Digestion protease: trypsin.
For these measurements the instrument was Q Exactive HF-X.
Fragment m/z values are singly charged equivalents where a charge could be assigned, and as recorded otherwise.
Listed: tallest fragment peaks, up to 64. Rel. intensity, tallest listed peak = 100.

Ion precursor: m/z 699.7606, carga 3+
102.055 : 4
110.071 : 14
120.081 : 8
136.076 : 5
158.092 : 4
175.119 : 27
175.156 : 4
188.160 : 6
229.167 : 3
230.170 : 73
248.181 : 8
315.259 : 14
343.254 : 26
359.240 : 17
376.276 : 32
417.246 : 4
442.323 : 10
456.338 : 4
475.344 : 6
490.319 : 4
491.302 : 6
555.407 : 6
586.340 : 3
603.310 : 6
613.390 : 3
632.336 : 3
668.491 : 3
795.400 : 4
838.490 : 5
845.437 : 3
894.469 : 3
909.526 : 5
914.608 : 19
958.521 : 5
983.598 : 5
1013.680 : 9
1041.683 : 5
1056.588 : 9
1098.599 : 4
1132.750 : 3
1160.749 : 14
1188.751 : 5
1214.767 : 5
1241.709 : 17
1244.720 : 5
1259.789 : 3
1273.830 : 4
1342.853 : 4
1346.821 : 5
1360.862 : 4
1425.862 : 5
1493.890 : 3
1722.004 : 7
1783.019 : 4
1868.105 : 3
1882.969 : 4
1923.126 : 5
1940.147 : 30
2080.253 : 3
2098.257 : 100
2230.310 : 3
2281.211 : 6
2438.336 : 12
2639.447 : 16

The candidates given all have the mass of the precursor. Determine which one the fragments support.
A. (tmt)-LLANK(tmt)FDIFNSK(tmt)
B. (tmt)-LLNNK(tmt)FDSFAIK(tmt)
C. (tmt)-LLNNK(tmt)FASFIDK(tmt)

The answer is (tmt)-LLNNK(tmt)FASFIDK(tmt), option C. b and y ions matched to peaks: 4 for A, 8 for B and 13 for C.

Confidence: confident, 99%
Annotated peaks:
376.28 → y1 +K(tmt)
491.30 → y2 +D
838.49 → y5 +SFI
909.53 → y6 +A
1056.59 → y7 +F
343.25 → b1 +(tmt)-L
456.34 → b2 +L
1041.68 → b5 +NNK(tmt)
1188.75 → b6 +F
1259.79 → b7 +A
1346.82 → b8 +S
1493.89 → b9 +F
1722.00 → b11 +ID
315.26 → a1
1160.75 → a6
120.08 → immonium F
230.17 → intact tag